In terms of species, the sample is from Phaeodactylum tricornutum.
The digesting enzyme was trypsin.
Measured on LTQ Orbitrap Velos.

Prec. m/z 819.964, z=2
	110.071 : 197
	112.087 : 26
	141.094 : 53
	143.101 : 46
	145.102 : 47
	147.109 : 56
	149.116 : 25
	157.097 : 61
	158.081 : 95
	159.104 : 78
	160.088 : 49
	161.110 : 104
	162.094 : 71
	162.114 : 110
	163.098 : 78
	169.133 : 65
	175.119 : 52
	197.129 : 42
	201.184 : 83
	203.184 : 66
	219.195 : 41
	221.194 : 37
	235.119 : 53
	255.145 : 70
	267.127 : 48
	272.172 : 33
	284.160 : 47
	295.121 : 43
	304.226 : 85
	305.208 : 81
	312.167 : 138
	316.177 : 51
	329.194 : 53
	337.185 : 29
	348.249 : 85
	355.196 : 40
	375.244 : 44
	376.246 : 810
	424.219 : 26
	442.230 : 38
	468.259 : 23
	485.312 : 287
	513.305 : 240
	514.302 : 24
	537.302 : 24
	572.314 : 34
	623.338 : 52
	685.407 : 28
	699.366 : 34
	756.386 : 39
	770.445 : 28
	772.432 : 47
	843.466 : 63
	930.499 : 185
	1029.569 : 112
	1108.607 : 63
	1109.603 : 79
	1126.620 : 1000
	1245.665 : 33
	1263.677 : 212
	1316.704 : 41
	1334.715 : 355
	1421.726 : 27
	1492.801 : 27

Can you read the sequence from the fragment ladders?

At charge 2+, a precursor m/z of 819.964 gives a neutral mass of 1637.913 Da.

y series, read from the C-terminus, beginning at water plus a proton (19.018):
y1 175.119: +156.101 = R
y2 272.172: +97.053 = P
y3 329.194: +57.022 = G
y ion 572.314: +243.120 = a gap consistent with G + W, or R + S
y ion 772.432: +200.118 = a gap consistent with L/I + S, or T + V
y ion 843.466: +71.034 = A
y ion 930.499: +87.033 = S
y ion 1029.569: +99.070 = V
y ion 1126.620: +97.051 = P
y ion 1263.677: +137.057 = H
Subtract the last y ion from the whole peptide (MH+): 375.24 = A with the terminal +304.21

For the b series, read from the N-terminus and start from a proton (1.007):
b1 376.246: +375.239 = A with the terminal +304.21
b2 513.305: +137.059 = H

These steps get as far as [iTRAQ8plex]-AHPVSA[gap 200.118][gap 243.120]GPR, leaving the gaps open.

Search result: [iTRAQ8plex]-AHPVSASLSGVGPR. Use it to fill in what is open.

- SL: calculated 200.116, observed 200.118
- SGV: calculated 243.122, observed 243.120
Its calculated mass is 1637.916 Da, and the precursor gives 1637.913.

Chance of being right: 0.99
Ion assignments: H immonium = 110.071, R-NH3 immonium = 112.087, internal GV = 157.097, internal PV-CO = 169.133, y1 = 175.119, internal PV = 197.129, internal HP = 235.119, y2-NH3 = 255.145, y2 = 272.172, internal PVS = 284.160, y3-NH3 = 312.167, y3 = 329.194, internal PVSA = 355.196, b1 = 376.246, internal PVSAS = 442.230, y5-NH3 = 468.259, a2 = 485.312, b2 = 513.305, y6 = 572.314, y13-H2O^2 = 623.338, y8 = 772.432, y9 = 843.466, y10 = 930.499, y11 = 1029.569, y12-H2O = 1108.607, y12-NH3 = 1109.603, y12 = 1126.620, y13-H2O = 1245.665, y13 = 1263.677